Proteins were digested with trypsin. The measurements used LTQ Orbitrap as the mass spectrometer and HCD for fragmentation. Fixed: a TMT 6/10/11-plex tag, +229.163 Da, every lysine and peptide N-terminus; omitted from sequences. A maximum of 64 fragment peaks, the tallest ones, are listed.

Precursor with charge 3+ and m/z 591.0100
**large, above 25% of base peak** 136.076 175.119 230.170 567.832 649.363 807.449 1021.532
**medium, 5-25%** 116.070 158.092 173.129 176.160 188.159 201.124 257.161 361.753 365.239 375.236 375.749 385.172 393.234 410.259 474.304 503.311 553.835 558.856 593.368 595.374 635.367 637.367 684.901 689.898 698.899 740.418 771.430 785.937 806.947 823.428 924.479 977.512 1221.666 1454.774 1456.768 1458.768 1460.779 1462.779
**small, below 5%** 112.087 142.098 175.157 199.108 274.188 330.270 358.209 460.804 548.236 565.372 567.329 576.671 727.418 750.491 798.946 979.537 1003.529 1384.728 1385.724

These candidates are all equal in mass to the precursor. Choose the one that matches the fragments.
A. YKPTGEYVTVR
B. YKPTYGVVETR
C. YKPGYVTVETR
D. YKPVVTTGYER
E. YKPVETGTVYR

A

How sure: 99%
Fragment ions: 230.17 [intact tag], 567.83 [b6^2+], 175.12 [y1], 1021.53 [y9], 649.36 [b7^2+], 136.08 [imm(Y)], 637.37 [y5], 393.23 [b1], 375.75 [b2^2+], 173.13 [int VT-CO], 158.09 [y1-NH3], 740.42 [b9-H2O^2+], 365.24 [a1], 823.43 [y7], 689.90 [y10^2+], 698.90 [b8^2+], 503.31 [b5^2+], 924.48 [y8], 257.16 [y2-NH3], 201.12 [int VT], 385.17 [int PTGE], 474.30 [y4], 375.24 [y3], 358.21 [y3-NH3], 199.11 [int PT], 112.09 [imm(R-NH3)], 750.49 [b2], 548.24 [int PTGEY], 274.19 [y2], 1003.53 [y9-H2O]